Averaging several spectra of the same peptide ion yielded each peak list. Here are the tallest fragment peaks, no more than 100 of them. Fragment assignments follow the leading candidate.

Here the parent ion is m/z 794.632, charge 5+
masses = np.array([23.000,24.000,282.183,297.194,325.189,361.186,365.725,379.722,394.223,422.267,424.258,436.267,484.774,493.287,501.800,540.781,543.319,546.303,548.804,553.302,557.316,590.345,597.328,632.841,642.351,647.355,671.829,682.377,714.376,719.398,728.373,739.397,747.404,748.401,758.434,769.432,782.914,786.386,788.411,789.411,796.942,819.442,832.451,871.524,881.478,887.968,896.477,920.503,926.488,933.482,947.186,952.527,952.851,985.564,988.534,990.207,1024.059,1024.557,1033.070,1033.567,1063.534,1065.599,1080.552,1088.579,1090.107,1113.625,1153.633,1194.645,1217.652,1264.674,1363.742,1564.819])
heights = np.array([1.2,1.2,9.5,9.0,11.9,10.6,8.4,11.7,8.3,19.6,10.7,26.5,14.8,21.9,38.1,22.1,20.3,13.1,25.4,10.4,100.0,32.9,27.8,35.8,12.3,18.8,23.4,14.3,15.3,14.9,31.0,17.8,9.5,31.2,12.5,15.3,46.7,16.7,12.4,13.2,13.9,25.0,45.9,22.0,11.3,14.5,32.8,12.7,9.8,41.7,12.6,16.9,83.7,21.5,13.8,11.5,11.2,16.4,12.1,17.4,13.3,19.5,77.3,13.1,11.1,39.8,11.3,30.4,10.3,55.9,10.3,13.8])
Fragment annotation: 361.19 y3, 546.30 y5, 647.36 y6, 748.40 y7, 819.44 y8, 933.48 y9, 1080.55 y10, 540.78 y10^2, 597.33 y11^2, 1264.67 y12, 632.84 y12^2, 1363.74 y13, 682.38 y13^2, 739.40 y14^2, 1564.82 y15, 782.91 y15^2, 832.45 y16^2, 896.48 y17^2, 988.53 y19^2, 1024.06 y20^2, 1088.58 y21^2, 920.50 y27^3, 952.85 y28^3, 394.22 b3, 590.35 b5, 758.43 b7, 379.72 b7^2, 871.52 b8, 436.27 b8^2, 985.56 b9, 493.29 b9^2, 1113.63 b10, 557.32 b10^2, 1033.07 b20^2, 1153.63 b22^2, 769.43 b22^3, 1063.53 y10-NH3, 887.97 y17-NH3^2, 484.77 b9-NH3^2, 548.80 b10-NH3^2, 1024.56 b20-NH3^2, 282.18 int. PAL, 325.19 int. PGGI, 424.26 int. PGGIV, 553.30 int. PGGIVE, 1033.57 b20^2 iso1
Sequences that fit:
1) HQKPVPALNQPGGIVEKEAAIQVSNVAIFNATTGKADR (prob. 0.99)
PTMs: none
Calculated mass: 3968.1232 Da
Explained intensity: 75%
Bonds covered: 25 of 37
Residues whose order the peaks leave open: H1-K3, P4-V5, P6-A7, G12-K17, G34-K35, A36-R38

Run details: This one is from Escherichia coli. The fragmentation method was HCD.